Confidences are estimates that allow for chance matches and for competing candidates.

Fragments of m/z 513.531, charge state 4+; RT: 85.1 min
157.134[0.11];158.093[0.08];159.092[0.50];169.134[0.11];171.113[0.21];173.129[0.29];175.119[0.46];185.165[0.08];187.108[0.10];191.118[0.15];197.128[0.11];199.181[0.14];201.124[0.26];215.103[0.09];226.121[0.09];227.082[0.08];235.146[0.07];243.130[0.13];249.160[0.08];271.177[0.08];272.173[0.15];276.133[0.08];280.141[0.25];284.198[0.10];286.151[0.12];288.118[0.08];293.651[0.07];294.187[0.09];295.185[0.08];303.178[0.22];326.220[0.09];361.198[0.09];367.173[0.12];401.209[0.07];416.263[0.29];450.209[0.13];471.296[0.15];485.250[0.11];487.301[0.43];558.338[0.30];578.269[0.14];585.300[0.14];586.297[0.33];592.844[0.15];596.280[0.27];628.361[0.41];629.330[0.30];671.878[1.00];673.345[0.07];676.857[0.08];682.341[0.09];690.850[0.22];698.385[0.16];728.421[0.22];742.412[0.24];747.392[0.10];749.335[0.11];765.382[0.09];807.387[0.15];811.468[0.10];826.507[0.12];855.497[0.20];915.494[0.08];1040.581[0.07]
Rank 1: AAHSTQLSALRDELAALQR
Match probability: 99%
Molecular formula: C86H147N29O29; Theoretical neutral mass: 2050.0919 Da; Backbone bonds with an ion: 13 of 18; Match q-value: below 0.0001; Neutral mass: 2050.095 Da
Assignments: 158.09 = y1-NH3; 173.13 = internal-LS-CO; 175.12 = y1; 201.12 = internal-LS; 280.14 = b3; 286.15 = y2-NH3; 303.18 = y2; 367.17 = b4; 416.26 = y3; 450.21 = b5-H2O; 487.30 = y4; 558.34 = y5; 578.27 = b6-H2O; 592.84 = y10++; 596.28 = b6; 628.36 = y11++; 671.88 = y12++; 682.34 = b13-NH3++; 690.85 = b13++; 728.42 = y13++; 747.39 = b14++; 915.49 = y8

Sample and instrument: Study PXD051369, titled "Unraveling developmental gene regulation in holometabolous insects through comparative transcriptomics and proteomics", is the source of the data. In terms of species, the sample is from Bombyx mori. Sample conditions: material: whole animal; time: pupa, day 3 post-pupation; stage: pupa. The digesting enzyme was trypsin. The spectra come from Orbitrap Exploris 480, and fragmentation was by HCD.